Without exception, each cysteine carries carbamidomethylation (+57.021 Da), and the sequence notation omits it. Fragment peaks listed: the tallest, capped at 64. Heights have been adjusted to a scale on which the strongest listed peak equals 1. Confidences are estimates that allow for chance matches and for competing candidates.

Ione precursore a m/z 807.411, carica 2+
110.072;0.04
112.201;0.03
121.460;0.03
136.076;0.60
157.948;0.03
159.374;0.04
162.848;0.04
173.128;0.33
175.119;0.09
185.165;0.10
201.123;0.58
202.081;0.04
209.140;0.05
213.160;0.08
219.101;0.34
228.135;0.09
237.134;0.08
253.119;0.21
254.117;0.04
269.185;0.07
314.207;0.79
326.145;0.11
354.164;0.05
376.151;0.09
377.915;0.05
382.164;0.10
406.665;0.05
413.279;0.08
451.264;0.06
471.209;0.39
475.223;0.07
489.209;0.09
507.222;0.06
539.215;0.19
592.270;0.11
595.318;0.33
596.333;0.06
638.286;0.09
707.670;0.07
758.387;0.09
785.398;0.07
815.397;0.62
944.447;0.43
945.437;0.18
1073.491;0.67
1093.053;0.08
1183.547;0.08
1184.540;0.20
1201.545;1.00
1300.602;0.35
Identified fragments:
Y immonium: 136.076
a2: 173.128
y1: 175.119
int(LV-CO): 185.165
b2: 201.123
int(LV): 213.160
int(VQ): 228.135
b3: 314.207
b4: 413.279
y3: 451.264
y10-H2O 2+: 592.270
y5: 595.318
y6: 758.387
y7: 815.397
y8: 944.447
y9: 1073.491
y10-H2O: 1183.547
y10-NH3: 1184.540
y10: 1201.545
y11: 1300.602
Best hit: SLLVQEEGYGSLYR (prob. 99%)
Molecular formula: C72H112N18O24 | Theoretical neutral mass: 1612.8097 Da | Matched intensity: 70% | Cleavages seen: 10 of 13 | Source protein: Solute carrier family 25 member 36 (SLC25A36, Q96CQ1) | Measured neutral mass: 1612.807 Da

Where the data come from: Sample source (organism): Homo sapiens. The peptide ions were fragmented by HCD.